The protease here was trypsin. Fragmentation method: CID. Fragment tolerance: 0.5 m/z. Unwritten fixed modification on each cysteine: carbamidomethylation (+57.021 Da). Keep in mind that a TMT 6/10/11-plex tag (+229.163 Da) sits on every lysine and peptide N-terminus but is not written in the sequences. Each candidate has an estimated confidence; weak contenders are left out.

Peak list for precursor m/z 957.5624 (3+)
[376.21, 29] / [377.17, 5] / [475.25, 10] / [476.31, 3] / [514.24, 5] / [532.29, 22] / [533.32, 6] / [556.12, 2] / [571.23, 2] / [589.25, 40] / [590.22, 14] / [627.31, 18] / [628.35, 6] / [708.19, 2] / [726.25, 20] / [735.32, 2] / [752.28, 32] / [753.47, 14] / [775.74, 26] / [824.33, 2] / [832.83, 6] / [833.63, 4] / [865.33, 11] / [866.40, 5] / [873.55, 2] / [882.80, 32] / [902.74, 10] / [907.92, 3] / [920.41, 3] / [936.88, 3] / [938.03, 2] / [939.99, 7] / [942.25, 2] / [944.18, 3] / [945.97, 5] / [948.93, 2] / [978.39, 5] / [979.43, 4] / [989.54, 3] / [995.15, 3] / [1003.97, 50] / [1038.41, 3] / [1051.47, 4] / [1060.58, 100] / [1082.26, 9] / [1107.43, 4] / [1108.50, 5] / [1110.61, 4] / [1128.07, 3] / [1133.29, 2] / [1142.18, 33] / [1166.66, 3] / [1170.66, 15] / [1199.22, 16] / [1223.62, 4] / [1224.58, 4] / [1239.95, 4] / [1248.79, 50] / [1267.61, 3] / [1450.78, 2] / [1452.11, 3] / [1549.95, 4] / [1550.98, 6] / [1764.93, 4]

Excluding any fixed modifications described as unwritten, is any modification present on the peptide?
Nope.

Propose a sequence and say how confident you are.
  GQVLPADSLLNLVDVELIYGGVK, probability 99%

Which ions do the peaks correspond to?
y(1) 376.21, y(1) M+1 377.17, y(2) 475.25, y(2) M+1 476.31, y(3) 532.29, y(3) M+1 533.32, y(4)-18 571.23, y(4) 589.25, y(4) M+1 590.22, b(4) 627.31, b(4) M+1 628.35, b(12)^2 726.25, y(5)-17 735.32, y(5) 752.28, y(5) M+1 753.47, b(13)^2 775.74, b(14)^2 832.83, y(6) 865.33, y(6) M+1 866.40, b(15)-18^2 873.55, b(15)^2 882.80, y(7) 978.39, b(17)^2 1003.97, b(18)^2 1060.58, y(8) 1107.43, b(9) 1110.61, b(10) 1223.62, b(12) 1450.78, b(13) 1549.95

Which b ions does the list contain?
b4, b9, b10, b12, b13, b14, b15, b17 and b18.

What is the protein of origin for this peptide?
Acetyl-CoA carboxylase 2 (ACACB, O00763), residues 801 to 823.

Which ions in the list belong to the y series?
y1, y2, y3, y4, y5, y6, y7 and y8.

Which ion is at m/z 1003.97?
That peak, m/z 1003.97, is b(17)^2: the first 17 residues (GQVLPADSLLNLVDVEL), charge 2+.